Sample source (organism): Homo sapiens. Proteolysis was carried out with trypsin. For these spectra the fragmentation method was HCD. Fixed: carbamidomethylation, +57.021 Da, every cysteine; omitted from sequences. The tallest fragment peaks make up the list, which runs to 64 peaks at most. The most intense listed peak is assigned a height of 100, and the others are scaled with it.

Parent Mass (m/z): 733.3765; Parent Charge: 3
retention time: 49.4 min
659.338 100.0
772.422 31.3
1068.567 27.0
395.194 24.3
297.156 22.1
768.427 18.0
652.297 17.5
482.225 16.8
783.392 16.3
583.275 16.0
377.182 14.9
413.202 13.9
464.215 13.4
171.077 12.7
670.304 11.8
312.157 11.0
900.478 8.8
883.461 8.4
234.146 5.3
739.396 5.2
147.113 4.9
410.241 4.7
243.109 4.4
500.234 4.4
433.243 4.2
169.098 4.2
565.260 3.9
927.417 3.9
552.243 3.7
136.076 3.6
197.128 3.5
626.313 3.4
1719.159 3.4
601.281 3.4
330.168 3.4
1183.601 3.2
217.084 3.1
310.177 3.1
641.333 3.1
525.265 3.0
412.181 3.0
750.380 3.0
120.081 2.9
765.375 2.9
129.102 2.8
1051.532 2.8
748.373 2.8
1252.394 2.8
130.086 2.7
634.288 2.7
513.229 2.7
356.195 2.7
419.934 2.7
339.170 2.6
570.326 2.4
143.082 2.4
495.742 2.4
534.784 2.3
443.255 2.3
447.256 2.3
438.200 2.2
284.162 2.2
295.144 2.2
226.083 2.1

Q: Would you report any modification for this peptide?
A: Modified: yes (cyclisation to pyroglutamate on the N-terminus).

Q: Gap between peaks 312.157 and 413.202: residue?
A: The gap amounts to 101.045; the matching residue is threonine (T) at residue mass 101.048.

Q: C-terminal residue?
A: K, that is, lysine.

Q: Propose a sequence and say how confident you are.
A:
- [Gln->pyro-Glu]-QLSTSTSILTDPAQLPEQASK, 99%

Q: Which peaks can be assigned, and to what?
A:
| m/z | ion |
|---|---|
| 129.102 | y1-H2O |
| 130.086 | y1-NH3 |
| 147.113 | y1 |
| 169.098 | internal PA |
| 197.128 | a2 |
| 217.084 | internal TD |
| 234.146 | y2 |
| 284.162 | a3 |
| 297.156 | internal PAQ |
| 312.157 | b3 |
| 330.168 | y6^2 |
| 395.194 | b4-H2O |
| 410.241 | internal PAQL |
| 412.181 | internal DPAQ |
| 413.202 | b4 |
| 433.243 | y4 |
| 482.225 | b5-H2O |
| 500.234 | b5 |
| 513.229 | internal PEQAS |
| 534.784 | y10^2 |
| 583.275 | b6-H2O |
| 601.281 | b6 |
| 641.333 | y6-H2O |
| 659.338 | y6 |
| 670.304 | b7-H2O |
| 772.422 | y7 |
| 783.392 | b8-H2O |
| 883.461 | y8-NH3 |
| 900.478 | y8 |
| 1051.532 | y10-NH3 |
| 1068.567 | y10 |
| 1183.601 | y11 |

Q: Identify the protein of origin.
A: MLX-interacting protein (MLXIP, Q9HAP2), residues 887 to 907.

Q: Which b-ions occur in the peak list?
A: b3, b4, b5 and b6.

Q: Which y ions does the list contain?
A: y1, y2, y4, y6, y7, y8, y10 and y11.